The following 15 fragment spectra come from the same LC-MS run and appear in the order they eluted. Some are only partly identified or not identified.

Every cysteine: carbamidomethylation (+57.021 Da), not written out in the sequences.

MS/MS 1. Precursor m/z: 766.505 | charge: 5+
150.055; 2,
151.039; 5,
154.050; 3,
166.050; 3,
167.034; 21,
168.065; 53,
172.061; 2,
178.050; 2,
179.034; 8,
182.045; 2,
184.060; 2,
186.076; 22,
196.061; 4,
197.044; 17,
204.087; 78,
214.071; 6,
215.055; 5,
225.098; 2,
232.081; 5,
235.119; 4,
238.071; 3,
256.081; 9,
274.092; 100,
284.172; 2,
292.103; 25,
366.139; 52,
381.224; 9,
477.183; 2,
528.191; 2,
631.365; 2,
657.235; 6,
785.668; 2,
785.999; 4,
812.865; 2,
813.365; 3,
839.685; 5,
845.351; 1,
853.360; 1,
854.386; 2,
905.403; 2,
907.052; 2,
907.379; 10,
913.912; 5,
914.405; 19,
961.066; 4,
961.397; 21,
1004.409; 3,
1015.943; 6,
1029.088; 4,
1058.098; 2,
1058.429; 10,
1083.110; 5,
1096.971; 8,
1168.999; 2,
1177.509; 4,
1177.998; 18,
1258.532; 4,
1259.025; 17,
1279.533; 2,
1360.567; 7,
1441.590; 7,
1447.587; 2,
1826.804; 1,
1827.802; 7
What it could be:
1. HSHNNNSSDLHPHK with an N-glycan of composition HexNAc4Hex5NeuAc2 (+2204.772 Da) (unlocalised) - probable
Marked peaks: 274.092 = ox NeuAc-H2O, 204.087 = ox HexNAc, 168.065 = ox HexNAc-2H2O, 366.139 = ox HexHexNAc, 292.103 = ox NeuAc, 186.076 = ox HexNAc-H2O, 381.224 = y3+, 657.235 = ox HexHexNAcNeuAc, 913.912 = Y1++, 1177.509 = Y4++, 1258.532 = Y5++, 235.119 = int(HP), 631.365 = y5+, 528.191 = ox Hex2HexNAc, 225.098 = b2+, 284.172 = y2+, 1826.804 = Y1+

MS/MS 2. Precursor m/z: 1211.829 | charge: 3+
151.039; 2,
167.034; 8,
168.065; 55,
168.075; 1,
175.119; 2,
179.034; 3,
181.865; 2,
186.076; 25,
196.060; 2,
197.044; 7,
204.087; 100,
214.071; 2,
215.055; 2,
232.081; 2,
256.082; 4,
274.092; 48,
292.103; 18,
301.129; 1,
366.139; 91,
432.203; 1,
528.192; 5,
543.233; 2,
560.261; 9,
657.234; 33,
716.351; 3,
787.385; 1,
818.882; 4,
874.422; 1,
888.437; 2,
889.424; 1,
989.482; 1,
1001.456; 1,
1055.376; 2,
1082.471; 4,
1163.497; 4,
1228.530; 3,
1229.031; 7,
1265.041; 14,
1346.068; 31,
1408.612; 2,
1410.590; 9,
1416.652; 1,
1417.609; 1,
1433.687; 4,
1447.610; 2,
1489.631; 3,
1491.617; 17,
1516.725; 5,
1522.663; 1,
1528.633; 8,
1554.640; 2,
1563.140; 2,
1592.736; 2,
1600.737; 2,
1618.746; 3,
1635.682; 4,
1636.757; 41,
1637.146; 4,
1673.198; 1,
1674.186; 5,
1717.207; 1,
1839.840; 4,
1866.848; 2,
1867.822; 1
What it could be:
1. GTAN[Glycan:HexNAc7Hex3NeuAc1]TTTAGVPCQR via the M+1 peak - probable
Bond coverage: 6 of 13; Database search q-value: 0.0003; Stretches of unproven order: G1-T5, G9-V10, P11-Q13
Marked peaks: 204.087 = ox HexNAc, 366.139 = ox HexHexNAc, 168.065 = ox HexNAc-2H2O, 274.092 = ox NeuAc-H2O, 1636.757 = Y1+, 657.234 = ox HexHexNAcNeuAc, 186.076 = ox HexNAc-H2O, 292.103 = ox NeuAc, 560.261 = y4+, 528.192 = ox Hex2HexNAc, 1163.497 = Y5++, 818.882 = Y1++, 1839.840 = Y2+, 1082.471 = Y4++, 1433.687 = Y0+, 716.351 = y6+, 543.233 = y4-NH3+, 175.119 = y1+, 888.437 = y8+, 1001.456 = Y3++, 874.422 = b10+, 787.385 = y7+, 989.482 = y9+

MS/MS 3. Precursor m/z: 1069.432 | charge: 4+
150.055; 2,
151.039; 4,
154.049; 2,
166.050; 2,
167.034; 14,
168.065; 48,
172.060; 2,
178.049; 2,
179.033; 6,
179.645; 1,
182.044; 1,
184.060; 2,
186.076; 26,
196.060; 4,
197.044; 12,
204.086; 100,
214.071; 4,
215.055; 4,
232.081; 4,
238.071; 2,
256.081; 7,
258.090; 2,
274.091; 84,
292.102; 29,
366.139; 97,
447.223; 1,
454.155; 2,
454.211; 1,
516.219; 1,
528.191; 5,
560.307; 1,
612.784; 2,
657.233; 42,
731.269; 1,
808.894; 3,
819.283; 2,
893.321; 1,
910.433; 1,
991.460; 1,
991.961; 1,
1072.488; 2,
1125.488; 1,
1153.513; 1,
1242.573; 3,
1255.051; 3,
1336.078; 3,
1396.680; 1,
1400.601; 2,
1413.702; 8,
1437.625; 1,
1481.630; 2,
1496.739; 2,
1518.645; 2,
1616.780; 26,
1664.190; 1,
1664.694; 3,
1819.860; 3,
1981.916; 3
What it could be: unidentified

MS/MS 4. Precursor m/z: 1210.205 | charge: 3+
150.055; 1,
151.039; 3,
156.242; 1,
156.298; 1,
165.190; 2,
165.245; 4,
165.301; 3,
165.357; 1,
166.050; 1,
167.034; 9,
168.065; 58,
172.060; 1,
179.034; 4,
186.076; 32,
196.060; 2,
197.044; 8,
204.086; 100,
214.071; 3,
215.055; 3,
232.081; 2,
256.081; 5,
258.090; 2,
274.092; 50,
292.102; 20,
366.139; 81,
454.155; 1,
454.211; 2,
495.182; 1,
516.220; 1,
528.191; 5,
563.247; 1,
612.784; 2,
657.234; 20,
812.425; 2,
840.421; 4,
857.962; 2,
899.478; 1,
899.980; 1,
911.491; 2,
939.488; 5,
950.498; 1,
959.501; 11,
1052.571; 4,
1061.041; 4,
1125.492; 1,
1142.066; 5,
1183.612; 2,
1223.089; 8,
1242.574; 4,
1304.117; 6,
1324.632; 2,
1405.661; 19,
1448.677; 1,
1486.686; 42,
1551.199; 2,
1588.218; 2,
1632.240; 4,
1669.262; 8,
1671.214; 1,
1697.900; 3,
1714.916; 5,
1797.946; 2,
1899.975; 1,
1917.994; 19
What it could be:
1. LGTSLSSGHVLMN[Glycan:HexNAc4Hex5NeuAc1]GTLK - probable
Bond coverage: 4 of 16; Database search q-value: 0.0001; Stretches of unproven order: L1-H9, N13-K17
Marked peaks: 204.086 = ox HexNAc, 366.139 = ox HexHexNAc, 168.065 = ox HexNAc-2H2O, 274.092 = ox NeuAc-H2O, 186.076 = ox HexNAc-H2O, 657.234 = ox HexHexNAcNeuAc, 292.102 = ox NeuAc, 1917.994 = Y1+, 959.501 = Y1++, 1223.089 = Y4++, 1304.117 = Y5++, 1714.916 = Y0+, 528.191 = ox Hex2HexNAc, 1142.066 = Y3++, 939.488 = b10+, 1061.041 = Y2++, 840.421 = b9+, 1052.571 = b11+, 812.425 = a9+, 1183.612 = b12+, 911.491 = a10+, 857.962 = Y0++

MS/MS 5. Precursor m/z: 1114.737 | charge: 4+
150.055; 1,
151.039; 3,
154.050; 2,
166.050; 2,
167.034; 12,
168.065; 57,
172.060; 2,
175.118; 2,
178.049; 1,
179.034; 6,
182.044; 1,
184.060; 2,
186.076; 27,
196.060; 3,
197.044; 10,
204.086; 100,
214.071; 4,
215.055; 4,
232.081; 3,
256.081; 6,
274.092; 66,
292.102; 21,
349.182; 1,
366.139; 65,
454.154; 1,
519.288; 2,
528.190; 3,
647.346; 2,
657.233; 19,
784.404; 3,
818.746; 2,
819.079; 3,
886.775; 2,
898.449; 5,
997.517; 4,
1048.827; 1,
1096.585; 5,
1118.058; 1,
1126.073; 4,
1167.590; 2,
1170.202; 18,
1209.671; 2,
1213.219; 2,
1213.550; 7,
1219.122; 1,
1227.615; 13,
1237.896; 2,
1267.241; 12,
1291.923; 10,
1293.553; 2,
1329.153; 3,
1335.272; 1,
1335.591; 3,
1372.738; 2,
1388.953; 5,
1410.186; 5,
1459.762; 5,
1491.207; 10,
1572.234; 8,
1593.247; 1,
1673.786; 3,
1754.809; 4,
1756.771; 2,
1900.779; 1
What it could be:
1. KEGYSN[Glycan:HexNAc4Hex5NeuAc2]ISYIVVNHQGISSR - probable
Bond coverage: 11 of 19; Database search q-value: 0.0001; Stretches of unproven order: K1-I7, G16-I17
Marked peaks: 204.086 = ox HexNAc, 274.092 = ox NeuAc-H2O, 366.139 = ox HexHexNAc, 168.065 = ox HexNAc-2H2O, 186.076 = ox HexNAc-H2O, 292.102 = ox NeuAc, 657.233 = ox HexHexNAcNeuAc, 1227.615 = Y1++, 1491.207 = Y4++, 1572.234 = Y5++, 1096.585 = y10+, 1459.762 = y13+, 1410.186 = Y3++, 898.449 = y8+, 997.517 = y9+, 1126.073 = Y0++, 1329.153 = Y2++, 784.404 = y7+, 819.079 = Y1+++ M+1, 528.190 = ox Hex2HexNAc, 519.288 = y5+, 1209.671 = y11+, 175.118 = y1+, 647.346 = y6+, 1372.738 = y12+, 818.746 = Y1+++, 349.182 = y3+

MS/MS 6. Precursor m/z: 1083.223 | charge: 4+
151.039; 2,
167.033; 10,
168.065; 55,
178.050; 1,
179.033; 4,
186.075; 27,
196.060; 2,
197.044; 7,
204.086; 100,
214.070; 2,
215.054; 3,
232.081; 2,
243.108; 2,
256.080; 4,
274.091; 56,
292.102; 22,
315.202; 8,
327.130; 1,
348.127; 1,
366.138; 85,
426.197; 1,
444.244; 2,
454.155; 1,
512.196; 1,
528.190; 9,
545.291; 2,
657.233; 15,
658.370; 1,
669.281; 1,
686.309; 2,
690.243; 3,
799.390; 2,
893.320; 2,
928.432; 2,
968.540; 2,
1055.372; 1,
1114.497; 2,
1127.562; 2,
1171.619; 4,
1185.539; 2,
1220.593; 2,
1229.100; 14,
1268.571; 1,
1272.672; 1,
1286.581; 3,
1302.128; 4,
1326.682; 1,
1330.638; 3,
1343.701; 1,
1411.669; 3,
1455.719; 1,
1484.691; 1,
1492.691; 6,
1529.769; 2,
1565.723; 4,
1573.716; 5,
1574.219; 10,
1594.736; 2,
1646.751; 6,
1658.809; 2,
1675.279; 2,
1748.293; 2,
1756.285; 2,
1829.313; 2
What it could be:
1. ADGTVNQIEGEATPVNLTEPAK, glycosylated (about 2076 Da of glycan, composition uncertain) - probable
Marked peaks: 204.086 = ox HexNAc, 366.138 = ox HexHexNAc, 274.091 = ox NeuAc-H2O, 168.065 = ox HexNAc-2H2O, 186.075 = ox HexNAc-H2O, 292.102 = ox NeuAc, 657.233 = ox HexHexNAcNeuAc, 1229.100 = Y1++, 1574.219 = Y5++ M+1, 528.190 = ox Hex2HexNAc, 315.202 = y3+, 1492.691 = Y4++, 1573.716 = Y5++, 1330.638 = Y2++, 1286.581 = b13+, 1411.669 = Y3++, 1127.562 = Y0++, 968.540 = y9+, 686.309 = b7+, 799.390 = b8+, 545.291 = y5+, 1185.539 = b12+, 243.108 = int(NQ), 444.244 = y4+, 1114.497 = b11+, 928.432 = b9+, 669.281 = b7-NH3+, 1326.682 = y13+, 658.370 = y6+, 1455.719 = y14+, 327.130 = b4-H2O+, 1268.571 = b13-H2O+, 426.197 = b5-H2O+

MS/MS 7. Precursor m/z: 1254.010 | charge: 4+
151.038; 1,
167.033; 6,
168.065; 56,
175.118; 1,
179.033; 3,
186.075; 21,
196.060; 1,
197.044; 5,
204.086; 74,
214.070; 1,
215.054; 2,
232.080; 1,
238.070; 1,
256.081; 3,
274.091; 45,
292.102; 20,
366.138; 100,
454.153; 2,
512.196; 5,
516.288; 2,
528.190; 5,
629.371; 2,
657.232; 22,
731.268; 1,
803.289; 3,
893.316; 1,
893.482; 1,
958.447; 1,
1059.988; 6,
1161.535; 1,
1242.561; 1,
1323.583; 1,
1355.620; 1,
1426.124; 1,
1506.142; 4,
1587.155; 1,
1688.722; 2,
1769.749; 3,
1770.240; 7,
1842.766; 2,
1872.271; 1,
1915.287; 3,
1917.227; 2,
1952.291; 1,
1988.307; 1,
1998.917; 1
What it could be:
1. QDQCIYNTTYLNVQR carrying about 3097 Da of N-glycan of unsettled composition - probable
Marked peaks: 366.138 = ox HexHexNAc, 204.086 = ox HexNAc, 168.065 = ox HexNAc-2H2O, 274.091 = ox NeuAc-H2O, 657.232 = ox HexHexNAcNeuAc, 186.075 = ox HexNAc-H2O, 292.102 = ox NeuAc, 1059.988 = Y1++, 528.190 = ox Hex2HexNAc, 629.371 = y5+, 516.288 = y4+, 175.118 = y1+, 1242.561 = Y3++, 1323.583 = Y4++, 1161.535 = Y2++, 958.447 = Y0++, 893.482 = y7+

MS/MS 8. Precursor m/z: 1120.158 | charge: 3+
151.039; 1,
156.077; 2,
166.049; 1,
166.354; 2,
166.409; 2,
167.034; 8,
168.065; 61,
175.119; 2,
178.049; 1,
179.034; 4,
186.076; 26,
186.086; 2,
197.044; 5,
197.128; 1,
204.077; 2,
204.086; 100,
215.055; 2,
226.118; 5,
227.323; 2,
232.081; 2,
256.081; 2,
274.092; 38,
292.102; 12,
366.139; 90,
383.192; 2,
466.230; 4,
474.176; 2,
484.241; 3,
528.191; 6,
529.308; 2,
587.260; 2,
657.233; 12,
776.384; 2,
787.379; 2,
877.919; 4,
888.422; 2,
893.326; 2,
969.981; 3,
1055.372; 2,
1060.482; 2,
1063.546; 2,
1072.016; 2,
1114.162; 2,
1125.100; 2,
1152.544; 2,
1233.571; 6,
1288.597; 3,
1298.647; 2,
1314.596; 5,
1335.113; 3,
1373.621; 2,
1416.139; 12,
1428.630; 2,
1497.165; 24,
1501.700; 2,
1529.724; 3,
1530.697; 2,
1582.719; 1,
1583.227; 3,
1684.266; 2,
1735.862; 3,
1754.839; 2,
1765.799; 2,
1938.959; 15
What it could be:
1. ALPQPQNVTSLLGCTH carrying about 1623 Da of N-glycan of unsettled composition - probable
Marked peaks: 204.086 = ox HexNAc, 366.139 = ox HexHexNAc, 168.065 = ox HexNAc-2H2O, 186.076 = ox HexNAc-H2O, 1938.959 = Y1+, 528.191 = ox Hex2HexNAc, 1233.571 = Y4++, 226.118 = int(PQ), 1314.596 = Y5++, 1735.862 = Y0+, 969.981 = Y1++, 776.384 = y14++, 888.422 = y8+, 1152.544 = Y3++, 474.176 = y4+, 587.260 = y5+, 787.379 = y7+, 156.077 = y1+

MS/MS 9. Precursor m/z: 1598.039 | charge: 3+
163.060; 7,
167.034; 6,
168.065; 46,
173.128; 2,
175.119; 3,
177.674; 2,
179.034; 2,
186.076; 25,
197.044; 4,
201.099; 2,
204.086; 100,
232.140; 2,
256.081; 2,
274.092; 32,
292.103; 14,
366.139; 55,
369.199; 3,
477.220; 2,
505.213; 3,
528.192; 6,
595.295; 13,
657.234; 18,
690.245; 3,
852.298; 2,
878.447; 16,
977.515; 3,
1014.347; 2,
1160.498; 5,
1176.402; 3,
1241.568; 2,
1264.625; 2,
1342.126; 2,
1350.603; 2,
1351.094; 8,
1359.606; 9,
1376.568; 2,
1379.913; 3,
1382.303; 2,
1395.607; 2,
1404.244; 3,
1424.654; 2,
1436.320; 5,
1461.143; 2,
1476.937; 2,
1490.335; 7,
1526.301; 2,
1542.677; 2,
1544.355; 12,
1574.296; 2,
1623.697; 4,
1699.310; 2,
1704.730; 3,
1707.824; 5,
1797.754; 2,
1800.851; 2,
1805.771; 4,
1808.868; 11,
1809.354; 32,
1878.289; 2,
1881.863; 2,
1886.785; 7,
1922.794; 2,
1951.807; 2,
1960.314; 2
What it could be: none found

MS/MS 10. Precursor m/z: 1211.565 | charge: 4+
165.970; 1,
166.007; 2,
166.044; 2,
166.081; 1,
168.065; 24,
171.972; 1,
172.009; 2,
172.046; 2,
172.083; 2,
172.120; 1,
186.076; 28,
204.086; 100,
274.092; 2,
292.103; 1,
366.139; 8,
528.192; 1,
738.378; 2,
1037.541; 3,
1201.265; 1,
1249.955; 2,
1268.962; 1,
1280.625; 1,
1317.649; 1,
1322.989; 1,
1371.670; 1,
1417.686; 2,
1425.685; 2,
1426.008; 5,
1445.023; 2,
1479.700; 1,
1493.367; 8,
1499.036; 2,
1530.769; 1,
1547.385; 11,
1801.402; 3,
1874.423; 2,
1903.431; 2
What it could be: unidentified

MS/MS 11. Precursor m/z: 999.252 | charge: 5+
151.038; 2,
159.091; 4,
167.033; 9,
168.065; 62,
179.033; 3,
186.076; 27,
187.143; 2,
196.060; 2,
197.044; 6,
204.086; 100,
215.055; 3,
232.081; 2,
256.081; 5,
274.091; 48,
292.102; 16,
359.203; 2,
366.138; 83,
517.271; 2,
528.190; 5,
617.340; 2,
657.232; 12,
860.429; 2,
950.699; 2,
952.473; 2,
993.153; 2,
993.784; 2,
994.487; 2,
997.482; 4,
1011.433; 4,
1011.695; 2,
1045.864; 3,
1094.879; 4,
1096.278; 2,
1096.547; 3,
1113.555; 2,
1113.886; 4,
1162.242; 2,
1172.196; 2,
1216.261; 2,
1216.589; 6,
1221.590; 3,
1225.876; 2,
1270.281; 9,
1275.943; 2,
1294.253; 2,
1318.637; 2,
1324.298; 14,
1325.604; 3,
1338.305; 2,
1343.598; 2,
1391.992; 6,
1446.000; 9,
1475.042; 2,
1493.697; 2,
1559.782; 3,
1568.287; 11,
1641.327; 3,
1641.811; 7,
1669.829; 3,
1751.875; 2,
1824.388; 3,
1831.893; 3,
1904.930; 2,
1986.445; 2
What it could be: not identified

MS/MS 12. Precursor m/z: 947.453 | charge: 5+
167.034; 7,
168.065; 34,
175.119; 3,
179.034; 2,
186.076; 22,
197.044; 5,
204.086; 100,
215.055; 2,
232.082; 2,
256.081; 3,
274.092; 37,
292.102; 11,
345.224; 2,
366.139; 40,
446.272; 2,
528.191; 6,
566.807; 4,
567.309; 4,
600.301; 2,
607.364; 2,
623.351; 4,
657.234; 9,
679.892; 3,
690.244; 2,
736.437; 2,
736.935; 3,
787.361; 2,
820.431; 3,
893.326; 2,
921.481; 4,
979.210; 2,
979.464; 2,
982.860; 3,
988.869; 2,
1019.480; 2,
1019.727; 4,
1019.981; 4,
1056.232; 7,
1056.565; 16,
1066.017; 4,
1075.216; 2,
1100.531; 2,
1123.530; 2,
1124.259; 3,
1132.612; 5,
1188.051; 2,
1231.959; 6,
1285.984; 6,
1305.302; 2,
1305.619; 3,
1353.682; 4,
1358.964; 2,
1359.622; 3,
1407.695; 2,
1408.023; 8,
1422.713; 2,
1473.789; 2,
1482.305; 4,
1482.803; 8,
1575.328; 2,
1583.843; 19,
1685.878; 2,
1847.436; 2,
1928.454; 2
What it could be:
1. LSLHRPALEDLLLGSEANLTCTLTGLR plus an N-glycan near 1769 Da; its composition is open, taking the precursor as the M+1 isotope peak - probable
Marked peaks: 204.086 = ox HexNAc, 366.139 = ox HexHexNAc, 168.065 = ox HexNAc-2H2O, 186.076 = ox HexNAc-H2O, 1583.843 = Y1++, 1056.565 = Y1+++ M+1, 1482.803 = Y0++ M+1, 1056.232 = Y1+++, 1231.959 = Y4+++, 1285.984 = Y5+++, 528.191 = ox Hex2HexNAc, 1132.612 = b10+, 623.351 = b11++, 921.481 = y8+, 1482.305 = Y0++, 567.309 = b10++ M+1, 566.807 = b10++, 820.431 = y7+, 679.892 = b12++, 175.119 = y1+, 736.935 = b13++ M+1, 1847.436 = Y4++, 607.364 = b5+, 736.437 = b13++, 345.224 = y3+, 1928.454 = Y5++, 446.272 = y4+

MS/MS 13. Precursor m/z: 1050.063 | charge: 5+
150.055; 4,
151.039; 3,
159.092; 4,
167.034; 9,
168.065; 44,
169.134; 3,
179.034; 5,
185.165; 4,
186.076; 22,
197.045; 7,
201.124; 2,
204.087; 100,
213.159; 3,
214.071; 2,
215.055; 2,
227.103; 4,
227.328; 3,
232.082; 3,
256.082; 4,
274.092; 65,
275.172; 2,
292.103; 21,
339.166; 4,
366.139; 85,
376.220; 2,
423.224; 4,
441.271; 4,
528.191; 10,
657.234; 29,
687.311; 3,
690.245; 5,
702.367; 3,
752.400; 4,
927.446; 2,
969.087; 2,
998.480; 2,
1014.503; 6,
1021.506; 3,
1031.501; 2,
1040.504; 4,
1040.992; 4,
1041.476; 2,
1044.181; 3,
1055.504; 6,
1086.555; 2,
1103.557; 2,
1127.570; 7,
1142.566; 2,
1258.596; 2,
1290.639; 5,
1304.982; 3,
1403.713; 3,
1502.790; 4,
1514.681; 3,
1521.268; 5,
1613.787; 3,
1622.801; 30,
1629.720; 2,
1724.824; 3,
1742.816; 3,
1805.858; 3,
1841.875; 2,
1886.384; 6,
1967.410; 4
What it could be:
1. IVLDPSGSMNIYLVLDGSDSIGASN[Glycan:HexNAc4Hex5NeuAc2]FTGAK - probable
Bond coverage: 9 of 29; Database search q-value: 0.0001; Stretches of unproven order: I1-V2, L3-D4, P5-N10, L15-F26, G28-K30
Marked peaks: 204.087 = ox HexNAc, 366.139 = ox HexHexNAc, 274.092 = ox NeuAc-H2O, 168.065 = ox HexNAc-2H2O, 1622.801 = Y1++, 657.234 = ox HexHexNAcNeuAc, 186.076 = ox HexNAc-H2O, 292.103 = ox NeuAc, 528.191 = ox Hex2HexNAc, 1127.570 = b11+, 1886.384 = Y4++, 1014.503 = b10+, 1290.639 = b12+, 1521.268 = Y0++, 1502.790 = b14+, 1967.410 = Y5++, 185.165 = a2+, 441.271 = b4+, 213.159 = b2+, 1403.713 = b13+, 275.172 = y3+, 201.124 = y2-NH3+, 376.220 = y4+

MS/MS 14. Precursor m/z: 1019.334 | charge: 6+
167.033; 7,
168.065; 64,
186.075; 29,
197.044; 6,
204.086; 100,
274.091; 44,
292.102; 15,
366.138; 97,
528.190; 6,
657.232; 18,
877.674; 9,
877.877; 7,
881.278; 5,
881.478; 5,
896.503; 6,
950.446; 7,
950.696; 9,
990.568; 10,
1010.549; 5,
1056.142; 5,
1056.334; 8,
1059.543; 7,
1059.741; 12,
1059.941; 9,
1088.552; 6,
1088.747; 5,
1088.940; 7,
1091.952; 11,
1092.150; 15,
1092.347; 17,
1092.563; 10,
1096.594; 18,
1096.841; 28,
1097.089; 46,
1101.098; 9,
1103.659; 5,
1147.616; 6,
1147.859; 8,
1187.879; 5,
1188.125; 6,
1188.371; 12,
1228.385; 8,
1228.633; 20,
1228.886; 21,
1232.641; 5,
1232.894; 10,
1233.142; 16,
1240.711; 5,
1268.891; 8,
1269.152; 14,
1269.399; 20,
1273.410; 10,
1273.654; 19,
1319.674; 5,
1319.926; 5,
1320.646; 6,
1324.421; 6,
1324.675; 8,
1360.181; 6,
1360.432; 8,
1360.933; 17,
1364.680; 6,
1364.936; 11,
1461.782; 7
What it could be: unidentified

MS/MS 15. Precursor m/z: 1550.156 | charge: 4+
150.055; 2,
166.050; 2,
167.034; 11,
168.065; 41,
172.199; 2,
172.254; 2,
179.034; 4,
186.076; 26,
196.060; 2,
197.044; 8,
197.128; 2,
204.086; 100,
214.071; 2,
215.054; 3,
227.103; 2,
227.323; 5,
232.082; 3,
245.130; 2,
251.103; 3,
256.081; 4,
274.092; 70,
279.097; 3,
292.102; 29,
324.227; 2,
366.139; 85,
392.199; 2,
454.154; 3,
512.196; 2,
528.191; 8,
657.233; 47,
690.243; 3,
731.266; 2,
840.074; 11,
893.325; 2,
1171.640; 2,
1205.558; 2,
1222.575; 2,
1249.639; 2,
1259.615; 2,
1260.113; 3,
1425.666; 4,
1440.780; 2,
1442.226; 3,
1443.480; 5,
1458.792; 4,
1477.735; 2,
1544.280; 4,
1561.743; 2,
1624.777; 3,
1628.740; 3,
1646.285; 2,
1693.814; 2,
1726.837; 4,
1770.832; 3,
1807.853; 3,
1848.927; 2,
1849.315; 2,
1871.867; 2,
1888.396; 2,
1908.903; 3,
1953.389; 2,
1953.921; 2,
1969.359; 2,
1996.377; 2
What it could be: unidentified

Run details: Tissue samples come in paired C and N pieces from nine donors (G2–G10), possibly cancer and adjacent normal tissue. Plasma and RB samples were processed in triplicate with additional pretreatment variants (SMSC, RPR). Sample details: material: plasma. The proteins underwent trypsin digestion. Dissociation method: HCD.